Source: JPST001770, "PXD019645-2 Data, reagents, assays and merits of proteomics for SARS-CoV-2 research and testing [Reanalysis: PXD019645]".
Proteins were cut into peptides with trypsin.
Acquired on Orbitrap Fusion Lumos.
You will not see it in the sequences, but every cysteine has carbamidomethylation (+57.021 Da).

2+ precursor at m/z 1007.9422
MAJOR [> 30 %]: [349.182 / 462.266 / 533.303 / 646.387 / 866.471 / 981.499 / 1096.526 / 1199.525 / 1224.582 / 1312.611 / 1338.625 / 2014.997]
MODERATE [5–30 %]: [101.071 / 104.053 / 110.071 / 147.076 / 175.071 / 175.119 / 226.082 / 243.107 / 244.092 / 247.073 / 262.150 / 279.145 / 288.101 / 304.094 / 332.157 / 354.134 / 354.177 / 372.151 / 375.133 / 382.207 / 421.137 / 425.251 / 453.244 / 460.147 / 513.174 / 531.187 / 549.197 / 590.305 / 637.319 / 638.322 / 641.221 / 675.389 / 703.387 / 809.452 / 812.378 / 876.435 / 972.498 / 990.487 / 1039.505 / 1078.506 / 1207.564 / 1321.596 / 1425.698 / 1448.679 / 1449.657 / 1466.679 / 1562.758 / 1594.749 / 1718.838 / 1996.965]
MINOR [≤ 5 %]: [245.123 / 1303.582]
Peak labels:
- y1+, 175.119
- y2+, 262.150
- y3+, 349.182
- y4+, 462.266
- y5+, 533.303
- y6+, 646.387
- y7+, 809.452
- y8+, 866.471
- y9+, 981.499
- y10+, 1096.526
- y11+, 1224.582
- y12+, 1338.625
- y13+, 1466.679
- y15+, 1594.749
- b2+, 175.071
- b4+, 421.137
- b6+, 549.197
- y2-NH3+, 245.123
- y3-NH3+, 332.157
- y10-H2O+, 1078.506
- y11-NH3+, 1207.564
- y12-NH3+, 1321.596
- y13-H2O+, 1448.679
- y13-NH3+, 1449.657
- b3-H2O+, 288.101
- b5-H2O+, 460.147
- b6-H2O+, 531.187
- a2+, 147.076
- internal QN, 243.107
- internal QD, 244.092
- internal MD, 247.073
- internal MDG, 304.094
- internal DGAQ, 372.151
- internal MDGA, 375.133
- imm Q, 101.071
- imm M, 104.053
Candidate: SSMDGAQNQDDGYLALSSR, probability 0.99
PTMs: none
Formula: C80H127N25O34S
Calculated mass: 2013.8698 Da
Precursor mass error: +0.0 ppm
Matched intensity: 70%
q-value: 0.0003
Measured neutral mass: 2013.870 Da
Order taken from the database: M3-D4, G5-A6
Looks chimeric with: APQGVHLICYSQGGLVCR, charge 2, m/z 1008.00; its peaks: b4+ 354.177, b5+ 453.244, b6+ 590.305, b7+ 703.387, y8+ 876.435, y10+ 1199.525, y11+ 1312.611, y12+ 1425.698, y13+ 1562.758, y15+ 1718.838